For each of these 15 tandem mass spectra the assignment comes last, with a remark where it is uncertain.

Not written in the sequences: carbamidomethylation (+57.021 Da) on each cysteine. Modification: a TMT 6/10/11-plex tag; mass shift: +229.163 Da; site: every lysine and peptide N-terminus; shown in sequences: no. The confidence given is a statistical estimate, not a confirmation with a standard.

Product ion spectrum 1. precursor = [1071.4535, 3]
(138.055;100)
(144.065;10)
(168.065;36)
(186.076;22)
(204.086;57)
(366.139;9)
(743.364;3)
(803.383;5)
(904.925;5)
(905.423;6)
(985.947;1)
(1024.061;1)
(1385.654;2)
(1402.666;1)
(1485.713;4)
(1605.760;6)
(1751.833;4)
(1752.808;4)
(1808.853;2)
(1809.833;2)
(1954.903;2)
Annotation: nothing assigned
First choice: none found

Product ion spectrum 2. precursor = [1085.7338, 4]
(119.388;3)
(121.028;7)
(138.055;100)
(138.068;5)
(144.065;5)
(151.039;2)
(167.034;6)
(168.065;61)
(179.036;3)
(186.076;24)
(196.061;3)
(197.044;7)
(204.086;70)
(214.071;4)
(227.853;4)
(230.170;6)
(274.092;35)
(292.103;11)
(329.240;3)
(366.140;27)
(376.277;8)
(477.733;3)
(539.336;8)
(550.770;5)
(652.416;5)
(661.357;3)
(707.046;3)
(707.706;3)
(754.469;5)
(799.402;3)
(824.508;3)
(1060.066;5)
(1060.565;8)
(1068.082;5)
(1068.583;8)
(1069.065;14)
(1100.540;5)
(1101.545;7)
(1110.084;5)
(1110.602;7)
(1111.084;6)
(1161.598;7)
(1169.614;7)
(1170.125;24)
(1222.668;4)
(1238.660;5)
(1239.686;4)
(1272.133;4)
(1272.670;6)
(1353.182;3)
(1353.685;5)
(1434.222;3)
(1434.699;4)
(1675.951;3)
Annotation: {"oxonium HexNAc fragment": 138.06, "oxonium HexNAc": 204.09, "oxonium HexNAc-2H2O": 168.07, "oxonium NeuAc-H2O": 274.09, "oxonium HexHexNAc": 366.14, "oxonium HexNAc-H2O": 186.08, "oxonium NeuAc": 292.10, "Y0²⁺ iso1": 1068.58, "y2": 539.34, "y1": 376.28, "Y1²⁺": 1169.61, "cleaved tag": 230.17, "Y0²⁺": 1068.08, "b8²⁺": 550.77, "oxonium HexNAc fragment": 144.07, "b8": 1100.54, "y3": 652.42, "b4": 661.36, "b7-H2O²⁺": 477.73, "y5": 824.51, "b1": 329.24}
First choice: VTACHSSQPN[+2204.7724]ATLYK 0.90
Share of listed intensity explained: 69%
Protein match: Thyroxine-binding globulin (SERPINA7, P05543)
Organism: Homo sapiens
Residues the ladder does not order: T2-C4, H5-Q8, P9-N10, A11-T12

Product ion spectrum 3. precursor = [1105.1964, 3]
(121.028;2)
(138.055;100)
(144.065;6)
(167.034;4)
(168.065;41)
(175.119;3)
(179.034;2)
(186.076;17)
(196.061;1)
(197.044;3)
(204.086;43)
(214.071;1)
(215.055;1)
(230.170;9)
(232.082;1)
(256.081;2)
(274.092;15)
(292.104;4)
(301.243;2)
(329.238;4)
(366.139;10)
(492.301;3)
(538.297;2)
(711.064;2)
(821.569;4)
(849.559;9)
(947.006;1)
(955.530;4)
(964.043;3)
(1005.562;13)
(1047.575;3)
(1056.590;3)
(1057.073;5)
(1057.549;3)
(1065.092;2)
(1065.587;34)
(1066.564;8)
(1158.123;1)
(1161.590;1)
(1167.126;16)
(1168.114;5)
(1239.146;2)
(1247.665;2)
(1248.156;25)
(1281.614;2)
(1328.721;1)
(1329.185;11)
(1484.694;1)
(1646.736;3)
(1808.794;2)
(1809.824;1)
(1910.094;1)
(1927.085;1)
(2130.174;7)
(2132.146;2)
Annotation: {"oxonium HexNAc fragment": 138.06, "oxonium HexNAc": 204.09, "oxonium HexNAc-2H2O": 168.07, "Y1²⁺": 1065.59, "Y3²⁺": 1248.16, "oxonium HexNAc-H2O": 186.08, "Y2²⁺": 1167.13, "oxonium NeuAc-H2O": 274.09, "Y4²⁺": 1329.19, "oxonium HexHexNAc": 366.14, "b3": 849.56, "cleaved tag": 230.17, "Y1": 2130.17, "oxonium HexNAc fragment": 144.07, "b1": 329.24, "oxonium NeuAc": 292.10, "a3": 821.57, "Y0²⁺": 964.04, "y1": 175.12, "b2": 492.30, "a1": 301.24, "y4": 538.30, "Y0": 1927.09}
First choice: VYKPSAGN[+1386.4920]NSLYR 0.90
Share of listed intensity explained: 82%
Protein match: Beta-2-glycoprotein 1 (APOH, P02749)
Organism: Homo sapiens
Residues the ladder does not order: P4-N9, S10-Y12

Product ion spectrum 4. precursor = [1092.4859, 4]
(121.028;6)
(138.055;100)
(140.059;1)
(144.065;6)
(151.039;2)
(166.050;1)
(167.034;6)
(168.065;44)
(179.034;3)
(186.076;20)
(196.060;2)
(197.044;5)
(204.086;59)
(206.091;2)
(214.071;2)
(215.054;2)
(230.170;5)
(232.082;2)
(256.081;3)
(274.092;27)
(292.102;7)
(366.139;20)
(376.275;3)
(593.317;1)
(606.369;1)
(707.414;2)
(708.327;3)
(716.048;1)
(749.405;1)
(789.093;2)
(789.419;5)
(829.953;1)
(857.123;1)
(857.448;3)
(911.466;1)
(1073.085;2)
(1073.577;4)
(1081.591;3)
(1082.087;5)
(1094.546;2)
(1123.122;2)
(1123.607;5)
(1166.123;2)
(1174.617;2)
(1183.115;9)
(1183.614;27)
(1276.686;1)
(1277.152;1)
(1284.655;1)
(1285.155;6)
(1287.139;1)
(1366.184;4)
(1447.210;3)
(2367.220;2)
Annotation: {"oxonium HexNAc fragment": 138.06, "oxonium HexNAc": 204.09, "oxonium HexNAc-2H2O": 168.07, "oxonium NeuAc-H2O": 274.09, "oxonium HexNAc-H2O": 186.08, "oxonium HexHexNAc": 366.14, "Y1²⁺": 1183.12, "oxonium NeuAc": 292.10, "oxonium HexNAc fragment": 144.07, "Y0²⁺ iso1": 1082.09, "cleaved tag": 230.17, "b4": 708.33, "Y0²⁺": 1081.59, "y1": 376.28, "Y1³⁺": 789.09, "y4": 707.41, "Y2²⁺": 1284.66, "internal EDKF": 749.41, "y3": 606.37, "b3": 593.32}
First choice: YAEDKFN[+2204.7724]ETTEK 0.90
Share of listed intensity explained: 74%
Protein match: Afamin (AFM, P43652)
Organism: Homo sapiens
Residues the ladder does not order: Y1-E3, K5-E8, T10-E11

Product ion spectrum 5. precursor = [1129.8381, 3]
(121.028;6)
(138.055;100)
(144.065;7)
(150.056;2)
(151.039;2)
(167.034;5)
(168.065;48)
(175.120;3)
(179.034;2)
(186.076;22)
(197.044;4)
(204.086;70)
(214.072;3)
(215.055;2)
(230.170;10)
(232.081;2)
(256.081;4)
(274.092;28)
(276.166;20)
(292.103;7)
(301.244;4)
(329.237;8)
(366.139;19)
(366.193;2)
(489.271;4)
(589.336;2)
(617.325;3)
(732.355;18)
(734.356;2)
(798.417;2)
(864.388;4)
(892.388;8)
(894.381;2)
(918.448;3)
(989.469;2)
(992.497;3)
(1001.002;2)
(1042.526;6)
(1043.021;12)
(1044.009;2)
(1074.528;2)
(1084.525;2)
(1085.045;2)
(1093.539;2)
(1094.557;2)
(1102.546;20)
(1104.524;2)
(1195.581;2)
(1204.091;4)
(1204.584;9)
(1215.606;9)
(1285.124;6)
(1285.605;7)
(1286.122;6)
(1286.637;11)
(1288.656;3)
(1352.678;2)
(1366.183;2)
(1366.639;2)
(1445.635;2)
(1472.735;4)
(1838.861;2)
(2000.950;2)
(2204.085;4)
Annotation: {"oxonium HexNAc fragment": 138.06, "oxonium HexNAc": 204.09, "oxonium HexNAc-2H2O": 168.07, "oxonium NeuAc-H2O": 274.09, "oxonium HexNAc-H2O": 186.08, "Y1²⁺": 1102.55, "y2": 276.17, "oxonium HexHexNAc": 366.14, "b4": 732.36, "b9": 1286.64, "cleaved tag": 230.17, "Y2²⁺ iso1": 1204.58, "b8": 1215.61, "b1": 329.24, "b5": 892.39, "oxonium NeuAc": 292.10, "oxonium HexNAc fragment": 144.07, "Y3²⁺": 1285.12, "a1": 301.24, "Y2²⁺": 1204.09, "b2": 489.27, "Y1": 2204.09, "a5": 864.39, "b3": 617.33, "y1": 175.12, "Y0²⁺": 1001.00, "b7-H2O": 1084.53, "a3": 589.34}
First choice: VCQDCPLLAPLN[+1386.4920]DTR 0.90
Share of listed intensity explained: 80%
Protein match: Alpha-2-HS-glycoprotein (AHSG, P02765)
Organism: Homo sapiens
Residues the ladder does not order: P6-L8, P10-D13

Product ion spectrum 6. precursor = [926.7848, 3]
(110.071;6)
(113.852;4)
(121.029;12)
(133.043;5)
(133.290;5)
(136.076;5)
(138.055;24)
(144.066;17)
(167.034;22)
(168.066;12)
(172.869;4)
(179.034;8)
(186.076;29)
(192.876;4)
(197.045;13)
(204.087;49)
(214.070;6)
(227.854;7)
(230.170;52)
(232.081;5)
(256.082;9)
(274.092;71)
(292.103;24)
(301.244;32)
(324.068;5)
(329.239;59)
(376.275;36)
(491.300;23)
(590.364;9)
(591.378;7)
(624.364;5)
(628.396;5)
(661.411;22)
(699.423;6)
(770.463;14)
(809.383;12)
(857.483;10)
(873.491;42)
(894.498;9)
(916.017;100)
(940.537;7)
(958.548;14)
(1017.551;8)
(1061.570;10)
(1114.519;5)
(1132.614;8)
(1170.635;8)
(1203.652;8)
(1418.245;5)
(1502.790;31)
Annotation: {"Y0²⁺": 916.02, "oxonium NeuAc-H2O": 274.09, "b1": 329.24, "cleaved tag": 230.17, "oxonium HexNAc": 204.09, "y6": 873.49, "y1": 376.28, "a1": 301.24, "y13": 1502.79, "oxonium HexNAc-H2O": 186.08, "oxonium HexNAc fragment": 138.06, "oxonium NeuAc": 292.10, "y2": 491.30, "y4": 661.41, "oxonium HexNAc fragment": 144.07, "b8": 958.55, "b6": 770.46, "oxonium HexNAc-2H2O": 168.07, "b7": 857.48, "y8": 1061.57, "y3": 590.36, "y10": 1203.65, "b10": 1170.64, "Y1²⁺": 1017.55, "y9": 1132.61, "b8-H2O": 940.54, "b5": 699.42, "b4": 628.40}
First choice: VPTTAASTPDAVDK and O-linked sugar of composition HexNAc1Hex1NeuAc2 (+947.323 Da), position not fixed by the fragments 0.90

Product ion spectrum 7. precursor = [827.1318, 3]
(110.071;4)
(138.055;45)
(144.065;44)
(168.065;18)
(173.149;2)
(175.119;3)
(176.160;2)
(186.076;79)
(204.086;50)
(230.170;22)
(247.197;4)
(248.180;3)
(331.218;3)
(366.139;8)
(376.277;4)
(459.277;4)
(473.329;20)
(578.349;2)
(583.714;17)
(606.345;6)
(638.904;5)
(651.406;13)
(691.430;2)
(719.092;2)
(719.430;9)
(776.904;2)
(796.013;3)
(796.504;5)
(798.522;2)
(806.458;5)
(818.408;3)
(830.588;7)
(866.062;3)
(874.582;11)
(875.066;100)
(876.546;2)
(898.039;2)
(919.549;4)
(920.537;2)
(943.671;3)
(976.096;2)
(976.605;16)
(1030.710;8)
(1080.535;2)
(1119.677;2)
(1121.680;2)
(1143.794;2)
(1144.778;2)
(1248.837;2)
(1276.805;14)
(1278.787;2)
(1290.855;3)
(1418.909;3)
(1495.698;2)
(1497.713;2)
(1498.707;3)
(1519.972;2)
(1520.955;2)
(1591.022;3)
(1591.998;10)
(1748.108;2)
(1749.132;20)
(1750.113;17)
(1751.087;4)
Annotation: {"Y0²⁺": 875.07, "oxonium HexNAc-H2O": 186.08, "oxonium HexNAc": 204.09, "oxonium HexNAc fragment": 138.06, "oxonium HexNAc fragment": 144.07, "cleaved tag": 230.17, "y2": 473.33, "Y0": 1749.13, "oxonium HexNAc-2H2O": 168.07, "Y0³⁺": 583.71, "Y1²⁺": 976.61, "b7": 1276.81, "Y1³⁺": 651.41, "b4": 719.43, "oxonium HexHexNAc": 366.14, "y5": 1030.71, "y3": 830.59, "b3": 606.35, "b7²⁺": 638.90, "b5": 806.46, "b2": 459.28, "b6": 919.55, "y1": 376.28, "b1": 331.22, "y7": 1290.86, "y4": 943.67, "y8": 1418.91, "y6": 1143.79, "a3": 578.35, "a4": 691.43}
First choice: TQFISLKPK and O-linked sugar of composition HexNAc2Hex2 (+730.264 Da), position not fixed by the fragments 0.90

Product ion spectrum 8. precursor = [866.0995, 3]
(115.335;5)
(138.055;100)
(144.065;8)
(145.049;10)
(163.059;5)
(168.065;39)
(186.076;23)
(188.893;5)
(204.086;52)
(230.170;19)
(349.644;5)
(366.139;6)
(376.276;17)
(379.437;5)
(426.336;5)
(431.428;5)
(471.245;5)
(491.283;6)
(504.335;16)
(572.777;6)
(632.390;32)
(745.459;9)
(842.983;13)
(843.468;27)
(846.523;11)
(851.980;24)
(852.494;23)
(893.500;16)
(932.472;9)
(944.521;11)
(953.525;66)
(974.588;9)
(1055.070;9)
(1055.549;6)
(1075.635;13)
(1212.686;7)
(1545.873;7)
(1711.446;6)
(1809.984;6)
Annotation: {"oxonium HexNAc fragment": 138.06, "Y1²⁺": 953.53, "oxonium HexNAc": 204.09, "oxonium HexNAc-2H2O": 168.07, "y3": 632.39, "Y0²⁺": 851.98, "oxonium HexNAc-H2O": 186.08, "cleaved tag": 230.17, "y1": 376.28, "y2": 504.34, "y7": 1075.64, "y5": 846.52, "y6": 974.59, "Y2²⁺": 1055.07, "oxonium HexNAc fragment": 144.07, "y8": 1212.69, "oxonium HexHexNAc": 366.14, "b2": 491.28, "b6-NH3²⁺": 471.25}
First choice: FN[+892.3172]HTQTIQQK with an M+1 precursor 0.90
Share of listed intensity explained: 72%
Protein match: Neuronal cell adhesion molecule (NRCAM, Q92823)
Organism: Homo sapiens
Residues the ladder does not order: F1-N2, T6-I7

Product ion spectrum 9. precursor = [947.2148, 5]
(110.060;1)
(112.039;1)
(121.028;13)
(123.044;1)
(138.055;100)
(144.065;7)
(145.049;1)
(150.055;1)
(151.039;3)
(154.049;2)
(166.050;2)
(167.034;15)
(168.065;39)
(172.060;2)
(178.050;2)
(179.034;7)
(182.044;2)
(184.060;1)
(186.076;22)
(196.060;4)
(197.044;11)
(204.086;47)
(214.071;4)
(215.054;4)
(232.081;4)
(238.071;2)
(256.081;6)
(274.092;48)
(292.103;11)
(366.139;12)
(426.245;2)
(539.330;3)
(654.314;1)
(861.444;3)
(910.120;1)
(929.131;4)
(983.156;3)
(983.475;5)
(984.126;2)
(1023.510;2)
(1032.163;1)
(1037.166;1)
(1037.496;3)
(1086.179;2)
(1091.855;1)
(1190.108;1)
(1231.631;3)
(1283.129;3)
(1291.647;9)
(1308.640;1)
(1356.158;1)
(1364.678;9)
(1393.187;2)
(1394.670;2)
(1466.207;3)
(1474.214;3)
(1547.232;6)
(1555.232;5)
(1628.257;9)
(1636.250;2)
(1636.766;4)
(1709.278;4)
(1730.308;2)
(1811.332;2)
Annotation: {"oxonium HexNAc fragment": 138.06, "oxonium NeuAc-H2O": 274.09, "oxonium HexNAc": 204.09, "oxonium HexNAc-2H2O": 168.07, "oxonium HexNAc-H2O": 186.08, "oxonium HexHexNAc": 366.14, "oxonium NeuAc": 292.10, "Y1+Fuc²⁺": 1364.68, "Y1²⁺": 1291.65, "oxonium HexNAc fragment": 144.07, "Y4²⁺": 1555.23, "Y5²⁺ iso1": 1636.77, "Y2³⁺": 929.13, "Y3²⁺": 1474.21, "Y1³⁺": 861.44, "Y4³⁺ iso1": 1037.50, "y5": 539.33, "Y2+Fuc²⁺": 1466.21, "Y3³⁺": 983.16, "Y2²⁺": 1393.19, "Y5²⁺": 1636.25, "y4": 426.25, "y9": 1023.51, "Y4³⁺": 1037.17, "Y0²⁺": 1190.11, "y11²⁺": 654.31, "Y1+Fuc³⁺": 910.12}
First choice: RTN[+2350.8304]ITQEHFSHMELPGPR with an M+2 precursor 0.90
Share of listed intensity explained: 72%
Protein match: Retinol-binding protein 3 (RBP3, P10745)
Organism: Homo sapiens
Residues the ladder does not order: R1-E7, H8-F9, S10-E13, P15-R18

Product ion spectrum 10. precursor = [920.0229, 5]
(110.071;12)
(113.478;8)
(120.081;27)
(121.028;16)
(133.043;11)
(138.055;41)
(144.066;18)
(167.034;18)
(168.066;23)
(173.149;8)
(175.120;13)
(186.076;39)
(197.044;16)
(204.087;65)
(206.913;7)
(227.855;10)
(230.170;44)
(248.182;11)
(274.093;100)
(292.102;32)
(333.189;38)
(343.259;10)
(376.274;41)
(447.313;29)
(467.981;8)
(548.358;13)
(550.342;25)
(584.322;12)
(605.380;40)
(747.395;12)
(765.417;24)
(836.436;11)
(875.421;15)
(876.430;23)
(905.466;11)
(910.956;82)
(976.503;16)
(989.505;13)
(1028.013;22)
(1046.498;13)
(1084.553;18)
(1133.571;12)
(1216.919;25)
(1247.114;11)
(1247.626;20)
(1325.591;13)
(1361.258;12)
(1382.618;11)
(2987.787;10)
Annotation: {"oxonium NeuAc-H2O": 274.09, "oxonium HexNAc": 204.09, "cleaved tag": 230.17, "y1": 376.27, "oxonium HexNAc fragment": 138.06, "y4": 605.38, "oxonium HexNAc-H2O": 186.08, "oxonium NeuAc": 292.10, "y2": 447.31, "imm. F": 120.08, "Y0³⁺": 1216.92, "y5": 765.42, "oxonium HexNAc-2H2O": 168.07, "b14²⁺": 1028.01, "b18²⁺ iso1": 1247.63, "y15²⁺": 1084.55, "oxonium HexNAc fragment": 144.07, "y13²⁺": 976.50, "b5": 875.42, "b9": 1325.59, "y3": 548.36, "y5-H2O": 747.40, "b10": 1382.62, "b18²⁺": 1247.11, "y6": 836.44, "imm. C(cam)": 133.04, "b1": 343.26}
First choice: LCEQDSTFDGVTDKPILDCCACGTAK with O-linked sugar of composition HexNAc1Hex1NeuAc2 (+947.323 Da); the site is not settled 0.90

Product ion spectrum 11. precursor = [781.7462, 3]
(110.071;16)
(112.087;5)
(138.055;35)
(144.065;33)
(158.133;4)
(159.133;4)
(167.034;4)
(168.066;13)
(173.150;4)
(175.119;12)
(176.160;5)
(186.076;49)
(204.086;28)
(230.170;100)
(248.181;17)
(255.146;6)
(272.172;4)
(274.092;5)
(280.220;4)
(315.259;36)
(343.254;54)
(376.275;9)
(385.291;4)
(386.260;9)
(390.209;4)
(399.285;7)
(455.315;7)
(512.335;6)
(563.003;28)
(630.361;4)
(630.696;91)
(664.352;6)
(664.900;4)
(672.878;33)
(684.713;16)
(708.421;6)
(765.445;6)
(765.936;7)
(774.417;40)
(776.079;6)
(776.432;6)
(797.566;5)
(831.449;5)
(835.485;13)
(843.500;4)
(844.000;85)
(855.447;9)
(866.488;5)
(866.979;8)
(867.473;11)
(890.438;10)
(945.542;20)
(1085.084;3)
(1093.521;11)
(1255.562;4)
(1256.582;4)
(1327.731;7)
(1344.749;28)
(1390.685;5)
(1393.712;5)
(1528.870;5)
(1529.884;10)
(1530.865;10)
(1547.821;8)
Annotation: {"cleaved tag": 230.17, "Y1³⁺": 630.70, "Y0²⁺": 844.00, "b1": 343.25, "oxonium HexNAc-H2O": 186.08, "a1": 315.26, "oxonium HexNAc fragment": 138.06, "y10²⁺": 672.88, "oxonium HexNAc fragment": 144.07, "y10": 1344.75, "oxonium HexNAc": 204.09, "Y0³⁺": 563.00, "Y1²⁺": 945.54, "oxonium HexNAc-2H2O": 168.07, "y1": 175.12, "y8": 890.44, "b3²⁺": 399.29, "y10-NH3": 1327.73, "internal PK": 455.32, "b5²⁺": 512.34, "b9²⁺": 708.42, "y2-NH3": 255.15, "oxonium NeuAc-H2O": 274.09, "b3": 797.57, "imm. R-NH3": 112.09, "y2": 272.17, "b8²⁺": 664.90}
First choice: IPKPEASFSPR and O-linked sugar of composition HexNAc1Hex1NeuAc1 (+656.228 Da), position not fixed by the fragments 0.90

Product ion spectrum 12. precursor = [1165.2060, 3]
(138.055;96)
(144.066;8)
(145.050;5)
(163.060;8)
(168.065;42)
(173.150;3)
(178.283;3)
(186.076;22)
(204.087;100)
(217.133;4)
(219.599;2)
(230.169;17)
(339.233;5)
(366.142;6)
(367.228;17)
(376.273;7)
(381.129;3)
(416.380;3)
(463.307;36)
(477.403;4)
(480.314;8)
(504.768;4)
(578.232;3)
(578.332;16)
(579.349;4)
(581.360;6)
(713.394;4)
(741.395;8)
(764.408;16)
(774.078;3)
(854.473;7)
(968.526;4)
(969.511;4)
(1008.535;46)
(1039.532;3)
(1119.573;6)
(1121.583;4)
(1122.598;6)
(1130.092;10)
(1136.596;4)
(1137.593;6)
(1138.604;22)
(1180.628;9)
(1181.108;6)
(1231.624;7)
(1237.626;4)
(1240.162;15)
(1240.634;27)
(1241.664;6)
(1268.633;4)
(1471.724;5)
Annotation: {"oxonium HexNAc": 204.09, "oxonium HexNAc fragment": 138.06, "y6": 1008.54, "oxonium HexNAc-2H2O": 168.07, "y2": 463.31, "Y0²⁺": 1138.60, "oxonium HexNAc-H2O": 186.08, "b1": 367.23, "cleaved tag": 230.17, "y3": 578.33, "y4": 764.41, "Y1²⁺": 1240.16, "b2": 480.31, "oxonium HexNAc fragment": 144.07, "b4": 741.40, "b5": 854.47, "y1": 376.27, "oxonium HexHexNAc": 366.14, "y7 iso1": 1137.59, "b3": 581.36, "y7-NH3": 1119.57, "b8-H2O": 1122.60, "a1": 339.23, "b6": 968.53, "y8": 1237.63, "y7": 1136.60, "a4": 713.39, "y6²⁺": 504.77}
First choice: HLTCLN[+1216.4229]ATQPFWDSK with an M+1 precursor 0.90
Share of listed intensity explained: 81%
Protein match: Seizure protein 6 homolog (SEZ6, Q53EL9)
Organism: Homo sapiens
Residues the ladder does not order: P10-F11

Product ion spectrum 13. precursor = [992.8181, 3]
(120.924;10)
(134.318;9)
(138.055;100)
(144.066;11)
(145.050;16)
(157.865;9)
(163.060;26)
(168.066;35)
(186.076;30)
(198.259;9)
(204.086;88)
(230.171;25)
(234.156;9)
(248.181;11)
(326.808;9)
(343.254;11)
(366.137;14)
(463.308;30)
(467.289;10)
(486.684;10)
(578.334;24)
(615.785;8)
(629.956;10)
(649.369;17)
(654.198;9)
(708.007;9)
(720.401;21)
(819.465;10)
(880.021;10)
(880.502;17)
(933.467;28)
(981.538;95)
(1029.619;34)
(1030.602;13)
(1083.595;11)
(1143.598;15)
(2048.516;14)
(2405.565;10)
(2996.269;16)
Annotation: {"oxonium HexNAc fragment": 138.06, "Y1²⁺": 981.54, "oxonium HexNAc": 204.09, "oxonium HexNAc-2H2O": 168.07, "y8": 1029.62, "y2": 463.31, "oxonium HexNAc-H2O": 186.08, "cleaved tag": 230.17, "y3": 578.33, "y5": 720.40, "y4": 649.37, "oxonium HexHexNAc": 366.14, "b1": 343.25, "oxonium HexNAc fragment": 144.07, "y6": 819.47, "Y0²⁺": 880.02}
First choice: LN[+1216.4229]GTDPIVAADSK with an M+1 precursor 0.90
Share of listed intensity explained: 66%
Protein match: Prolow-density lipoprotein receptor-related protein 1 (LRP1, Q07954)
Organism: Homo sapiens
Residues the ladder does not order: N2-D5, P6-I7, S12-K13

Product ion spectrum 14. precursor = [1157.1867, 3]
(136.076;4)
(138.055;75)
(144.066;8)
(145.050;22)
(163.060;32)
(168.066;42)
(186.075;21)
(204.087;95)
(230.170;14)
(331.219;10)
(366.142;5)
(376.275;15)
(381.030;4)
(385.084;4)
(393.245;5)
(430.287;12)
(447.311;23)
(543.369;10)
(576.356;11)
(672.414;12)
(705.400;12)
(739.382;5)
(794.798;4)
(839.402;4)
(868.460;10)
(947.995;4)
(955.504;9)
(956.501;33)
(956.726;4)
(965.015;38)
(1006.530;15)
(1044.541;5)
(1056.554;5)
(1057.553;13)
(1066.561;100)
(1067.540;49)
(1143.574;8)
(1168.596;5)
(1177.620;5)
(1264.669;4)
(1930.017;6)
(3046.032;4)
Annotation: {"Y1²⁺": 1066.56, "oxonium HexNAc": 204.09, "oxonium HexNAc fragment": 138.06, "oxonium HexNAc-2H2O": 168.07, "Y0²⁺": 965.02, "y2": 447.31, "oxonium HexNAc-H2O": 186.08, "y1": 376.28, "cleaved tag": 230.17, "b4": 672.41, "b2": 430.29, "y4": 705.40, "y3": 576.36, "b1": 331.22, "y5": 868.46, "b3": 543.37, "y6": 955.50, "oxonium HexNAc fragment": 144.07, "y8": 1143.57, "y7": 1056.55, "b8-NH3": 1044.54, "oxonium HexHexNAc": 366.14, "imm. Y": 136.08}
First choice: TVLEN[+1540.5285]STSYEEAK 0.90
Share of listed intensity explained: 71%
Protein match: Acid ceramidase (ASAH1, Q13510)
Organism: Homo sapiens
Residues the ladder does not order: none

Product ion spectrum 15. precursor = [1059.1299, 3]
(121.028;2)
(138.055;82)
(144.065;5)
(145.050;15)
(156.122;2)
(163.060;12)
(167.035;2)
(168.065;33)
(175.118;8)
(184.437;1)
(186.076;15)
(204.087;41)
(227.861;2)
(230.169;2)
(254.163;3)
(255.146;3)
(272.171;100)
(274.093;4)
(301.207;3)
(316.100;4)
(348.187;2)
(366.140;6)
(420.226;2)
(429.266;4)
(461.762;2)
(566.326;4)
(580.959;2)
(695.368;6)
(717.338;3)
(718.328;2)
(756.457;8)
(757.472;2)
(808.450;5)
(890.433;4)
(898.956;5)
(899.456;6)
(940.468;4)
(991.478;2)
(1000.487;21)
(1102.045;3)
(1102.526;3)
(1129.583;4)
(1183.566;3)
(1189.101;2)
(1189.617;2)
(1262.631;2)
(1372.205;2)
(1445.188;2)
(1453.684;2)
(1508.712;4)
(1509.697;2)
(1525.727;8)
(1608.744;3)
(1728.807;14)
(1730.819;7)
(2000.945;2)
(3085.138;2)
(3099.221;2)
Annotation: {"y2": 272.17, "oxonium HexNAc fragment": 138.06, "oxonium HexNAc": 204.09, "oxonium HexNAc-2H2O": 168.07, "Y1²⁺": 1000.49, "oxonium HexNAc-H2O": 186.08, "b11": 1525.73, "y1": 175.12, "oxonium HexHexNAc": 366.14, "b4": 695.37, "Y0²⁺ iso1": 899.46, "oxonium HexNAc fragment": 144.07, "b5": 808.45, "Y0²⁺": 898.96, "b2": 429.27, "b11-NH3": 1508.71, "b3": 566.33, "y9": 1102.53, "y2-NH3": 255.15, "b1": 301.21, "y2-H2O": 254.16, "b4²⁺": 348.19, "cleaved tag": 230.17}
First choice: AQHELN[+1378.4757]CSLQDPR 0.90
Share of listed intensity explained: 74%
Protein match: Transmembrane protein 25 (TMEM25, Q86YD3)
Organism: Homo sapiens
Residues the ladder does not order: N6-D11

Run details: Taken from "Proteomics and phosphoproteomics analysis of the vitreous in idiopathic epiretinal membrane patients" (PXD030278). The sample is from Homo sapiens. Vitreous lysed with protease and phosphatase inhibitors, acetone-precipitated, trypsin-digested, TMT-labelled, high-pH RP fractionated into 9 fractions, IMAC phosphopeptide enrichment; nanoLC-MS/MS on Orbitrap Exploris 480 with FAIMS, DDA HCD. Experimental condition: material: vitreous humor. Proteolysis: trypsin. Spectra from Orbitrap Exploris 480, fragmentation method HCD.